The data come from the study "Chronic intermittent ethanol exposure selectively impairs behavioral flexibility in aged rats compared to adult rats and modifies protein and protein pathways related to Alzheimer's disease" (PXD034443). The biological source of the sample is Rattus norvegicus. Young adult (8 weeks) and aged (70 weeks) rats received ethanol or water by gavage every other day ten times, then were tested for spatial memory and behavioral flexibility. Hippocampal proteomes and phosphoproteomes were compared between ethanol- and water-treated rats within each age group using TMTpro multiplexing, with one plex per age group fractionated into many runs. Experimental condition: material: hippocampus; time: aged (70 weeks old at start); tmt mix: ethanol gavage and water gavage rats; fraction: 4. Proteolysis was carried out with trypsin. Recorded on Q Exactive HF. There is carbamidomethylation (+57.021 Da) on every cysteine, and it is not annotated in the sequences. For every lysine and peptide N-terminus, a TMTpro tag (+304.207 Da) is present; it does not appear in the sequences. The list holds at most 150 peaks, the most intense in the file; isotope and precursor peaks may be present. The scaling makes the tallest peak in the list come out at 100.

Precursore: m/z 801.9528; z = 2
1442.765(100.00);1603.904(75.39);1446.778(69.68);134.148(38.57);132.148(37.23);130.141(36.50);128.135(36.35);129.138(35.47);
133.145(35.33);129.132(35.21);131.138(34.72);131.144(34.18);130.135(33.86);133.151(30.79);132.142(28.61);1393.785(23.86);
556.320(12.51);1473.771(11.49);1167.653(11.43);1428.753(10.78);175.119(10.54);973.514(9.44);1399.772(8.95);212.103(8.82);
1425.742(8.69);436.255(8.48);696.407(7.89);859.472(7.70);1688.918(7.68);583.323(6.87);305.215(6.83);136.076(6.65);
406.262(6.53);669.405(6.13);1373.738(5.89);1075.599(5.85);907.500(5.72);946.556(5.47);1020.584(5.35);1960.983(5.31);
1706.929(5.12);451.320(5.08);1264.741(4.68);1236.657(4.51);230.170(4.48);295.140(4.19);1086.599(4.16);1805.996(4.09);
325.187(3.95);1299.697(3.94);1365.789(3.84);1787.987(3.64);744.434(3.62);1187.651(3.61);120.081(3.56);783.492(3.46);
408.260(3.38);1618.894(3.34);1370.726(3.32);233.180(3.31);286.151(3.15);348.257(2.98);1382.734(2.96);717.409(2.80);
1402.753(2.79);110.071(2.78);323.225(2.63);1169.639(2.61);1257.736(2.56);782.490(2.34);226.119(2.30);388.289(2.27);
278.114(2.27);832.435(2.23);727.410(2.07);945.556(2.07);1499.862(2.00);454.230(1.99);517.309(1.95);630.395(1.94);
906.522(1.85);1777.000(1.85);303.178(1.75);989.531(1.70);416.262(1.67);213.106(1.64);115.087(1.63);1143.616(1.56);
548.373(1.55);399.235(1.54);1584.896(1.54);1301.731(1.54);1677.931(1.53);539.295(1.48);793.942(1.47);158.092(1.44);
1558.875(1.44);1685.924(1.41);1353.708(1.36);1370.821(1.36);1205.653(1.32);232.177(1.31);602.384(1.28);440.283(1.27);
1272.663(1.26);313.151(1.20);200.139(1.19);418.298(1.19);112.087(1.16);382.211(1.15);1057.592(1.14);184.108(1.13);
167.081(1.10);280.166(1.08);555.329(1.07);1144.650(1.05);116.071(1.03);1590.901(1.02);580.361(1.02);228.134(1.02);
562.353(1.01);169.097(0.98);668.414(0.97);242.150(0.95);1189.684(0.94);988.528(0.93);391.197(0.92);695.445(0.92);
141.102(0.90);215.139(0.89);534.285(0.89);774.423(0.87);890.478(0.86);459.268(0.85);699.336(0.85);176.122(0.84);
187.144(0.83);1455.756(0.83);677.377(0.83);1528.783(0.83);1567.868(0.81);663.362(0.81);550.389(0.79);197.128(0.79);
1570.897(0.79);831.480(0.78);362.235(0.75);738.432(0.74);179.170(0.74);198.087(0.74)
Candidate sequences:
1) MFLYNLTLQR 99%
Modifications: only the fixed ones
Molecular formula: C68[13C]7H120N16[15N]2O18S
Calculated mass: 1601.8924 Da
Bond coverage: 9 of 9
Protein: Splicing factor 3B subunit 3 (Sf3b3, E9PT66)
Protein positions: 1-10
Observed mass: 1601.891 Da
Fragment annotation: reporter ion at 134.148, reporter ion at 132.148, reporter ion at 130.141, reporter ion at 128.135, reporter ion at 129.138, reporter ion at 133.145, reporter ion at 129.132, reporter ion at 131.138, reporter ion at 131.144, reporter ion at 130.135, reporter ion at 133.151, reporter ion at 132.142, y9 at 1167.653, y1 at 175.119, b5 at 973.514, b1 at 436.255, b3 at 696.407, b4 at 859.472, b2 at 583.323, tag ion at 305.215, imm(Y) at 136.076, y7 at 907.500, y8 at 1020.584, b6 at 1086.599, y6 at 744.434, b7 at 1187.651, imm(F) at 120.081, a1 at 408.260, y2-17 at 286.151, b7-18 at 1169.639, y6-17 at 727.410, y4 at 517.309, y5 at 630.395, y2 at 303.178, y3 at 416.262, y3-17 at 399.235, y1-17 at 158.092, imm(R-17) at 112.087, a2 at 555.329, a3 at 668.414, y7-17 at 890.478, y1 13C at 176.122, a4 at 831.480